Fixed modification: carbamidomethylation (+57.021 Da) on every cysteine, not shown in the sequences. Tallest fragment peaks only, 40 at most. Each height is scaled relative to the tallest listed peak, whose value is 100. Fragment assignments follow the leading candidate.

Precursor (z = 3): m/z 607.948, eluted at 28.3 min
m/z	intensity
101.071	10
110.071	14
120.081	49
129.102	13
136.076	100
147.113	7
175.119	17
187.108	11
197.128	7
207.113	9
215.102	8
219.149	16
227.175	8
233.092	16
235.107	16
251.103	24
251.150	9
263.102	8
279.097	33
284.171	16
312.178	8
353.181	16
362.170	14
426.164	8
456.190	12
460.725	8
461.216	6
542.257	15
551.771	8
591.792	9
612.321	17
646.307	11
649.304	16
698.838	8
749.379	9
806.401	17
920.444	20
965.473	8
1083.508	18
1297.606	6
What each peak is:
175.119  y1
312.178  y2
612.321  y5
749.379  y6
806.401  y7
920.444  y8
460.725  y8^2
1083.508  y9
542.257  y9^2
591.792  y10^2
1297.606  y11
649.304  y11^2
698.838  y12^2
279.097  b2
426.164  b3
251.103  a2
187.108  internal VD-CO
215.102  internal VD
235.107  internal DF-CO
263.102  internal DF
362.170  internal DFV
110.071  immonium H
120.081  immonium F
136.076  immonium Y
Best match: YDFVDVYNGHSNVHR
Chance of being right: 99%
Modified residues: none | Share of listed intensity explained: 73% | Bonds covered: 11 of 14 | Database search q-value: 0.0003 | Observed mass: 1820.822 Da | Residues whose order the peaks leave open: Y1-D2, S11-V13

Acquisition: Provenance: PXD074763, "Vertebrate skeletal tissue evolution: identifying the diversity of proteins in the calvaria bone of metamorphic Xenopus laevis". Biological source: Xenopus laevis. Conditions of this sample: material: calvaria bone (frontoparietal); time: stage NF60 (metamorphic tadpole). Protein cleavage by trypsin. Acquisition: HCD on Q Exactive HF-X.